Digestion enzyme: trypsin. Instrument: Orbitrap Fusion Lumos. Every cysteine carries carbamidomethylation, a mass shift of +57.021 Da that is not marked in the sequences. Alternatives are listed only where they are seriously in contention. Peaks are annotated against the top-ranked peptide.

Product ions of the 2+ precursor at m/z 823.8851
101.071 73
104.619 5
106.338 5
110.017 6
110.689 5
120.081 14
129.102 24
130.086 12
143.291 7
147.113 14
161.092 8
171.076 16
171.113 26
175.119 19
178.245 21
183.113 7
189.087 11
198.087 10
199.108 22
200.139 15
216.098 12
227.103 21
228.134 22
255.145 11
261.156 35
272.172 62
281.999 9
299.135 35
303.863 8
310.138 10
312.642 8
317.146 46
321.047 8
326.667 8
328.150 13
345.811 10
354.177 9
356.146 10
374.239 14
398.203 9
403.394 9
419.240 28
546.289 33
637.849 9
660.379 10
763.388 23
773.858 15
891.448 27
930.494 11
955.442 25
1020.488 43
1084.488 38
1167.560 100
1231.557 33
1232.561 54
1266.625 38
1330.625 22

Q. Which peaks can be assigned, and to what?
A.
* 175.119 = y1
* 272.172 = y2
* 419.240 = y3
* 955.442 = y7
* 1084.488 = y8
* 1231.557 = y9
* 1330.625 = y10
* 189.087 = b2
* 317.146 = b3
* 255.145 = y2-17
* 763.388 = y6-64
* 891.448 = y7-64
* 1020.488 = y8-64
* 1167.560 = y9-64
* 1266.625 = y10-64
* 171.076 = b2-18
* 299.135 = b3-18
* 398.203 = b4-18
* 161.092 = a2
* 101.071 = immonium Q
* 120.081 = immonium F

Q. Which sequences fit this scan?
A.
  TSQVFEQNM[Oxidation]FFPR, probability 99%